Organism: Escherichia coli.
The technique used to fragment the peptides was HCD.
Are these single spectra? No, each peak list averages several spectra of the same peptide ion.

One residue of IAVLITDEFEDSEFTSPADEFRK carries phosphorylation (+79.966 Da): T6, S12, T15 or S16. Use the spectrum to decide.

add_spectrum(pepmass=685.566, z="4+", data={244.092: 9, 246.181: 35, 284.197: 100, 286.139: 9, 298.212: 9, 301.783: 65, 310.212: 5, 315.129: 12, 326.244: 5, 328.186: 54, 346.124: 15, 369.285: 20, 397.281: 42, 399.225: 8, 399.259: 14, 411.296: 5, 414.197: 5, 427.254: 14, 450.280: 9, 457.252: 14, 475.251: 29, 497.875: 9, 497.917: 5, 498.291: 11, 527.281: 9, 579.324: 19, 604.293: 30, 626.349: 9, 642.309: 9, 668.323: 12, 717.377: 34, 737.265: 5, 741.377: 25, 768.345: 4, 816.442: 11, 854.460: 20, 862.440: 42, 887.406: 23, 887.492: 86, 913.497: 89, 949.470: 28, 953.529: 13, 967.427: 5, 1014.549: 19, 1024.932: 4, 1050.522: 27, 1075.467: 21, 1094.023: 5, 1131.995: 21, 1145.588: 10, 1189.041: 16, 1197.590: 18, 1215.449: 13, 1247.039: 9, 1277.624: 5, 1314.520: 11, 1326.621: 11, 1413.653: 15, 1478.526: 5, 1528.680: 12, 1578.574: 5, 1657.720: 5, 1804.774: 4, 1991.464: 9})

It is T6, and not S12, that fits y16(2+) at 967.427, y13 at 1528.680 and y14 at 1657.720. Take y9 at 1050.522, y10 at 1197.590 and y13 at 1528.680: this evidence fits T6 and not T15. Checked against y8 at 949.470, y9 at 1050.522 and y10 at 1197.590: T6 fits, no fit for S16. T6 bears the modification, and the peptide is IAVLIT(ph)DEFEDSEFTSPADEFRK.

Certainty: 0.99
Fragment assignments: 450.280 is y3; 579.324 is y4; 862.440 is y7; 949.470 is y8; 1050.522 is y9; 1197.590 is y10; 1528.680 is y13; 1657.720 is y14; 1804.774 is y15; 967.427 is y16(2+); 1024.932 is y17(2+); 284.197 is b3; 397.281 is b4; 369.285 is a4; 286.139 is internal TSP; 326.244 is internal VLI